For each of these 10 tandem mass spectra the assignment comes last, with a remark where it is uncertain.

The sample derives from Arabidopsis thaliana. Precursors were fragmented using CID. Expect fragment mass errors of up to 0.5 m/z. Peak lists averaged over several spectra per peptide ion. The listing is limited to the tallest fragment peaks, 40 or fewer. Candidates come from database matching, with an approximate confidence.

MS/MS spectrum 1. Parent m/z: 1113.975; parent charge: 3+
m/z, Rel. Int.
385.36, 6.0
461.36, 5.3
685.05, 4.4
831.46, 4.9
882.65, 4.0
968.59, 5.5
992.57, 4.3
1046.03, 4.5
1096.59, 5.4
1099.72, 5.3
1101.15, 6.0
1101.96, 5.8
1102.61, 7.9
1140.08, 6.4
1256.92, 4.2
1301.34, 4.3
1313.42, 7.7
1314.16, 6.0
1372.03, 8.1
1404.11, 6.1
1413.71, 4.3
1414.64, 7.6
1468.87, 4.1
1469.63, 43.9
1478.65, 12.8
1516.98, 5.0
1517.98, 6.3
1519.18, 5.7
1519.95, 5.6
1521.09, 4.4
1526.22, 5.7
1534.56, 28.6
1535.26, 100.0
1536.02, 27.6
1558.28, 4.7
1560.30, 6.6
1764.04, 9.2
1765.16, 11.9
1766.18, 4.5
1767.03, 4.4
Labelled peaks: 385.36 (y3 +IPR), 831.46 (y7), 1468.87 (y28²⁺), 1099.72 (b7), 1414.64 (b10 +DVT), 1478.65 (b26²⁺), 1535.26 (b27²⁺ +I), 968.59 (b6-H2O), 1469.63 (b26-H2O²⁺)
Putative IDs:
1. (itraq8)-VQDLLLLDVTPLSLGLETAGGVMTTLIPR 0.60
2. something unlisted 0.40

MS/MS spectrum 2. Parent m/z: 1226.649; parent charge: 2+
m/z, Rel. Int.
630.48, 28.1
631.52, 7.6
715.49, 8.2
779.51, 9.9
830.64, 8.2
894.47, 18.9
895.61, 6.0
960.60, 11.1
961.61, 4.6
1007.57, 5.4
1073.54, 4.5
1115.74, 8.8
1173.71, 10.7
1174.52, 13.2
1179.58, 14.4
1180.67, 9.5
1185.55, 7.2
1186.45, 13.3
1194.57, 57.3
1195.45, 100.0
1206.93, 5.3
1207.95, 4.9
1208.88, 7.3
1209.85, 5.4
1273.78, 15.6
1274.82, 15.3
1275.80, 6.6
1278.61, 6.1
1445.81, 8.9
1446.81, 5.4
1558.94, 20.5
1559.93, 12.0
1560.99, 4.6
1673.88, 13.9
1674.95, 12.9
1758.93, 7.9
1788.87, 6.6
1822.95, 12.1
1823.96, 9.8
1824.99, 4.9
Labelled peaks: 630.48 (y6), 960.60 (y9 +TND), 1073.54 (y10 +I), 1174.52 (y11 +T), 1273.78 (y12 +V), 1445.81 (y14 +GD), 1558.94 (y15 +I), 1673.88 (y16 +D), 1788.87 (y17 +D), 779.51 (b4), 894.47 (b5 +D), 1007.57 (b6 +I), 1179.58 (b8 +GD), 1278.61 (b9 +V), 1822.95 (b14), 631.52 (y6 13C), 895.61 (b5 13C), 961.61 (y9 13C), 1180.67 (b8 13C), 1274.82 (y12 13C), 1446.81 (y14 13C), 1559.93 (y15 13C), 1674.95 (y16 13C), 1823.96 (b14 13C)
Putative IDs:
1. (itraq8)-M(ox)LVDDIGDVTITNDGATILR 0.90
Species: Arabidopsis thaliana
Order not shown by the fragments: M1-V3, G7-D8, T12-D14, G15-R20

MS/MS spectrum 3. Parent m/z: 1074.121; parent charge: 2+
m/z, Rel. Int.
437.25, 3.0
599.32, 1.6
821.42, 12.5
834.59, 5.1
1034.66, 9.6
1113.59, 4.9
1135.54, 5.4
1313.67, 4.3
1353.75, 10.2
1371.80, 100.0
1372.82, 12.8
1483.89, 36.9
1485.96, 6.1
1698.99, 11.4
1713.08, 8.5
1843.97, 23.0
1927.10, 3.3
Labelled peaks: 834.59 (y5), 1034.66 (y7 +EA), 1483.89 (y12), 1113.59 (b8), 1313.67 (b10 +EA), 1353.75 (y11-NH3)
Putative IDs:
1. (itraq8)-MLDIPPAAEALNGVK(itraq8) 0.60
2. something unlisted 0.40

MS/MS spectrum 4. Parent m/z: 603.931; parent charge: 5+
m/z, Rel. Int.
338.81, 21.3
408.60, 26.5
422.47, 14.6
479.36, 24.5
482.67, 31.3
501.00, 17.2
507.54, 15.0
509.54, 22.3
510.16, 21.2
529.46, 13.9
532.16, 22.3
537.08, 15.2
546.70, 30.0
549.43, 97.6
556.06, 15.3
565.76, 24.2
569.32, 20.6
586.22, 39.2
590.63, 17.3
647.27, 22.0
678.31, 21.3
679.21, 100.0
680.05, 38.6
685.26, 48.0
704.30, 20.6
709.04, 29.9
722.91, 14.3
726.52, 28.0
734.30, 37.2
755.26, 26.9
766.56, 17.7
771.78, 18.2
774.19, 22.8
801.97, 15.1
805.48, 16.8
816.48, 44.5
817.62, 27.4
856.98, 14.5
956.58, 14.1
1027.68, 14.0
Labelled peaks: 501.00 (y7²⁺), 549.43 (y8²⁺ +P), 771.78 (y12²⁺), 816.48 (b5), 817.62 (b5 13C)
Putative IDs:
1. (itraq8)-VLDALFPSVLGGTC(cam)AIPGAFGC(cam)GK(itraq8) 0.60
2. something unlisted 0.40

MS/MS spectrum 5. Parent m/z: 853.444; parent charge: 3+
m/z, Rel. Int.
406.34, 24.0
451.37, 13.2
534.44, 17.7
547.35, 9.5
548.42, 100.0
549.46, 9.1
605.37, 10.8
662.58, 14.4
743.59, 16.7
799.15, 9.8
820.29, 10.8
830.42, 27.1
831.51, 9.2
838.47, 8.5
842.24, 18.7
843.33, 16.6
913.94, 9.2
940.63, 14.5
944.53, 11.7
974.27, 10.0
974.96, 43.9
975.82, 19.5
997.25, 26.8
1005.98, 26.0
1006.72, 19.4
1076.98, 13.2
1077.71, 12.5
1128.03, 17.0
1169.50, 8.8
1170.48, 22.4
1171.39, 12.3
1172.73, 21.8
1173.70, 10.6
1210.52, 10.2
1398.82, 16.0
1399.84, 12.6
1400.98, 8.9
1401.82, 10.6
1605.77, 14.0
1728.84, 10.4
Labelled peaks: 451.37 (y1 +K(itraq8)), 548.42 (y2 +P), 662.58 (y3 +N), 830.42 (y5 +PA), 944.53 (y6 +N), 1076.98 (y16²⁺), 406.34 (b1 +(itraq8)-T), 838.47 (b5), 1210.52 (b8 +MLQ), 743.59 (b10²⁺ +QF), 1728.84 (b12 +EN), 913.94 (b13²⁺ +P), 1005.98 (b15²⁺ +AN), 799.15 (b11-H2O²⁺), 997.25 (b15-H2O²⁺), 549.46 (y2 13C), 831.51 (y5 13C)
Putative IDs:
1. (itraq8)-TPN(deam)GYMLQQFENPANPK(itraq8) 0.95
Order not shown by the fragments: P2-Y5, M6-Q8, Q9-F10

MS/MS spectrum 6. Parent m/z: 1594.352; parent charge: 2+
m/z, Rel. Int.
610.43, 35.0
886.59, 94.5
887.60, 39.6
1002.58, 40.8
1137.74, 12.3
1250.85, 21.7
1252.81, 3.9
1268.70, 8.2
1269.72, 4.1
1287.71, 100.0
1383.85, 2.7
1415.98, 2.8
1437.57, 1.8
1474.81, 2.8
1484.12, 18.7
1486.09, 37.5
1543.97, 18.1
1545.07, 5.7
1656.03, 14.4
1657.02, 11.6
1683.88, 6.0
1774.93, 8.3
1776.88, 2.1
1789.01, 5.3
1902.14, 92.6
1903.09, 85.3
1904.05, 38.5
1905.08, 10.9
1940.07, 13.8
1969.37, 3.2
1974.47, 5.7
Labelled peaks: 610.43 (y5), 886.59 (y7 +YI), 1774.93 (y15), 1137.74 (b4), 1250.85 (b5 +I), 1656.03 (b8 +YEL), 1902.14 (b10 +MD), 1268.70 (y11-H2O), 1383.85 (y12-H2O), 887.60 (y7 13C), 1657.02 (b8 13C), 1903.09 (b10 13C)
Putative IDs:
1. (itraq8)-WVDK(itraq8)IYELMDAVDDYIPIPQR 0.90
Species: Arabidopsis thaliana
Order not shown by the fragments: W1-K4, E7-L8, M9-D10, A11-D14, Y15-I16, P17-R21

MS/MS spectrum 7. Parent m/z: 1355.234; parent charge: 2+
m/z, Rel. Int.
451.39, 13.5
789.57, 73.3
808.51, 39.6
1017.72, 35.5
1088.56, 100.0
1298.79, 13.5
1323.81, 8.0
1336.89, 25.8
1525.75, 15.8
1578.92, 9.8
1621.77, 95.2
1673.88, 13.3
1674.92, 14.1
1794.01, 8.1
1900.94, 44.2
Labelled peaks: 451.39 (y1 +K(itraq8)), 1621.77 (y11), 789.57 (b5), 1017.72 (b7 +PM), 1088.56 (b8 +A), 1298.79 (b10 +PL), 1525.75 (b12 +NI)
Putative IDs:
1. (itraq8)-VLSANPMAPLNIEC(cam)LMAEK(itraq8) 0.90
Species: Arabidopsis thaliana
Order not shown by the fragments: V1-N5, P6-M7, P9-L10, N11-I12, E13-E18

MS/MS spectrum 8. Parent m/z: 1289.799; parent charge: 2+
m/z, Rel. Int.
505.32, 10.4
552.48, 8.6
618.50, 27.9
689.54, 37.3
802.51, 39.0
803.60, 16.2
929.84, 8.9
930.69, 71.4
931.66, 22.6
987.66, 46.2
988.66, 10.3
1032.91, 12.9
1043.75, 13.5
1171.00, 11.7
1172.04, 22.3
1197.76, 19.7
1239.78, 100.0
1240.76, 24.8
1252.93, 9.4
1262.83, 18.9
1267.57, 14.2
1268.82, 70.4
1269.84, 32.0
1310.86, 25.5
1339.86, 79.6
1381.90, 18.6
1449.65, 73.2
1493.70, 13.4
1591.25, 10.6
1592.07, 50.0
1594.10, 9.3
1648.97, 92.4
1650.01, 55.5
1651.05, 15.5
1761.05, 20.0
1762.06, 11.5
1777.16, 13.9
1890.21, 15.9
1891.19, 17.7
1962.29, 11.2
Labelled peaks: 552.48 (y2 +TK(itraq8)), 802.51 (y4 +HL), 1043.75 (y6 +LQ), 1239.78 (y8 +PV), 1310.86 (y9 +A), 1381.90 (y10 +A), 1592.07 (y12 +PL), 1648.97 (y13 +G), 1890.21 (y15 +LQ), 505.32 (b2 +(itraq8)-SL), 618.50 (b3 +L), 689.54 (b4 +A), 987.66 (b7 +LQG), 1197.76 (b9 +PL), 1268.82 (b10 +A), 1339.86 (b11 +A), 930.69 (y5 or b6), 1777.16 (b15 or y14), 803.60 (y4 13C), 988.66 (b7 13C), 1240.76 (y8 13C), 1269.84 (b10 13C), 1650.01 (y13 13C), 1891.19 (y15 13C)
Putative IDs:
1. (itraq8)-SLLALQGPLAAPVLQHLTK(itraq8) 0.99
Species: Arabidopsis thaliana
Order not shown by the fragments: S1-L2, L5-Q6, P8-L9, P12-V13, L14-Q15, H16-L17, T18-K19

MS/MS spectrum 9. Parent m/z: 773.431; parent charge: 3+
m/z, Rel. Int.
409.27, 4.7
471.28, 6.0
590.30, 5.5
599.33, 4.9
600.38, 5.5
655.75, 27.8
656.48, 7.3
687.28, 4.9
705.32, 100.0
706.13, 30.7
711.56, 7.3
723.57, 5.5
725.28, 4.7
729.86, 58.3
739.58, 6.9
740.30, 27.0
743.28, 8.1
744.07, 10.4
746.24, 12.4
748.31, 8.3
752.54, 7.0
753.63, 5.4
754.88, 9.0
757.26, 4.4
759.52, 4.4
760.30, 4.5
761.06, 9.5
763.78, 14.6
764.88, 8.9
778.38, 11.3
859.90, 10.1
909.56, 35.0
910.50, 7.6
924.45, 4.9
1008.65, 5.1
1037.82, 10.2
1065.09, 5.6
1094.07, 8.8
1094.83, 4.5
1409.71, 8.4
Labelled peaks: 471.28 (y4), 600.38 (y5 +E), 909.56 (y8 +PIV), 1008.65 (y9 +V), 723.57 (b4), 599.33 (b9²⁺), 655.75 (b10²⁺ +L), 1409.71 (b11 +V), 705.32 (b11²⁺), 859.90 (b14²⁺ +PIV), 924.45 (b15²⁺ +E), 1037.82 (b17²⁺ +PE), 1094.07 (b18²⁺ +I), 590.30 (b9-H2O²⁺), 910.50 (y8 13C)
Putative IDs:
1. (itraq8)-YAAISQDSGLVPIVEPEIL 0.90
Species: Arabidopsis thaliana
Order not shown by the fragments: Y1-I4, S5-G9, P12-V14, P16-E17

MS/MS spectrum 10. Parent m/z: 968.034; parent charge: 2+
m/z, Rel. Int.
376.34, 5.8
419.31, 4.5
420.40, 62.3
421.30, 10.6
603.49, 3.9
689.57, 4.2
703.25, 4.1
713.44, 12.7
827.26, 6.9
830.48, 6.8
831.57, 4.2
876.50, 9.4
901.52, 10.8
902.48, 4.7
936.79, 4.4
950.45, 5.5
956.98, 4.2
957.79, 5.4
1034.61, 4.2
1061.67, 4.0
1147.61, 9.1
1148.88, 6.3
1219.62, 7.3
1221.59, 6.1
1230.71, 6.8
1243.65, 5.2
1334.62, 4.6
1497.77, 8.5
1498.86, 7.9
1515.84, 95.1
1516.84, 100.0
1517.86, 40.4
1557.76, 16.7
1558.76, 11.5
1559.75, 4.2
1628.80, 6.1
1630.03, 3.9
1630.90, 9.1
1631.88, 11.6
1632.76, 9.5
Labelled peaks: 830.48 (y9), 901.52 (y10 +A), 1147.61 (y12 +FV), 1515.84 (y16), 420.40 (b1 +(itraq8)-D), 1034.61 (b7), 1334.62 (b11), 1243.65 (y13-NH3), 1497.77 (y16-H2O), 1630.90 (b15-NH3), 421.30 (b1 13C), 831.57 (y9 13C), 902.48 (y10 13C), 1516.84 (y16 13C)
Putative IDs:
1. (itraq8)-DPGTIFVAGATGQAGIR 0.90
Species: Arabidopsis thaliana
Order not shown by the fragments: P2-I5, F6-V7, G9-T11, G12-R17